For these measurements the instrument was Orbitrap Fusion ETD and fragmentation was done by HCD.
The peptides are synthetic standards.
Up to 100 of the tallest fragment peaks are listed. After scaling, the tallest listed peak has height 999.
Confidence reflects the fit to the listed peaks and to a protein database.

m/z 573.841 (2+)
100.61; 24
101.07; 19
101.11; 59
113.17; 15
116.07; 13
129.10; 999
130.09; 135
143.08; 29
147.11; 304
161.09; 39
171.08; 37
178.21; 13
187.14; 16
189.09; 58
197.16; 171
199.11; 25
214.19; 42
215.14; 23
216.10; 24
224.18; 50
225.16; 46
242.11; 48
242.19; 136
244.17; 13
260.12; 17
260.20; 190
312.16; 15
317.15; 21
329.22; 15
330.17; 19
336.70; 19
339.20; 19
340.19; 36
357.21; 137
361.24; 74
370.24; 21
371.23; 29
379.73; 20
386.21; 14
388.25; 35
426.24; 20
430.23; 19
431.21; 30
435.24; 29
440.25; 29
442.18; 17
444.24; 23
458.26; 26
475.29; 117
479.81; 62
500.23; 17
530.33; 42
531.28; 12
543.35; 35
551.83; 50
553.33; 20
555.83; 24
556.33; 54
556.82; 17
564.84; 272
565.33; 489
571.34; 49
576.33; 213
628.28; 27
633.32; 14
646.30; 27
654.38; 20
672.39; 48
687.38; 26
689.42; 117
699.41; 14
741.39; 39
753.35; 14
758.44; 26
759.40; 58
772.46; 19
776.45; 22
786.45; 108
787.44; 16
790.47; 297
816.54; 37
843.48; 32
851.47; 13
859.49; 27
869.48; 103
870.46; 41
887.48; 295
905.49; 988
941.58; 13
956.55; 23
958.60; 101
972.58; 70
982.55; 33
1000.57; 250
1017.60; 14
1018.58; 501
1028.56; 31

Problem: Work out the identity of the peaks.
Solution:
| m/z | ion |
|---|---|
| 147.11 | y1 +K |
| 260.20 | y2 +L |
| 388.25 | y3 +Q |
| 475.29 | y4 +S |
| 576.33 | y5 +T |
| 689.42 | y6 +L |
| 790.47 | y7 +T |
| 905.49 | y8 +D |
| 1018.58 | y9 +I |
| 242.19 | b2 +KI |
| 357.21 | b3 +D |
| 458.26 | b4 +T |
| 571.34 | b5 +L |
| 672.39 | b6 +T |
| 336.70 | b6++ |
| 887.48 | b8 +SQ |
| 444.24 | b8++ |
| 1000.57 | b9 +L |
| 129.10 | y1-H2O |
| 130.09 | y1-NH3 |
| 370.24 | y3-H2O |
| 371.23 | y3-NH3 |
| 772.46 | y7-H2O |
| 224.18 | b2-H2O |
| 225.16 | b2-NH3 |
| 339.20 | b3-H2O |
| 340.19 | b3-NH3 |
| 440.25 | b4-H2O |
| 553.33 | b5-H2O |
| 654.38 | b6-H2O |
| 869.48 | b8-H2O |
| 870.46 | b8-NH3 |
| 435.24 | b8-H2O++ |
| 982.55 | b9-H2O |
| 101.11 | a1 |
| 214.19 | a2 |
| 329.22 | a3 |
| 543.35 | a5 |
| 859.49 | a8 |
| 972.58 | a9 |
| 564.84 | precursor-H2O++ |
| 565.33 | precursor-NH3++ |
| 161.09 | internal TS-CO |
| 171.08 | internal TS-H2O |
| 187.14 | internal TL-CO |
| 189.09 | internal TS |
| 215.14 | internal TL |
| 216.10 | internal SQ |
| 312.16 | internal IDT-H2O |
| 317.15 | internal TSQ |
| 330.17 | internal IDT |
| 430.23 | internal LTSQ |
| 431.21 | internal DTLT |
| 101.07 | imm(Q) |

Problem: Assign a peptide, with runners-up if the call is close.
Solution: KIDTLTSQLK
P(correct): 0.99

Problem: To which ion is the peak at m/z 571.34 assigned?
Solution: Ion b5 is the peak at m/z 571.34: the first 5 residues (KIDTL), charge 1+.

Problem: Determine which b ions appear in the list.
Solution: b2, b3, b4, b5, b6, b8 and b9.

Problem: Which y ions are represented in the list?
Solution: y1, y2, y3, y4, y5, y6, y7, y8 and y9.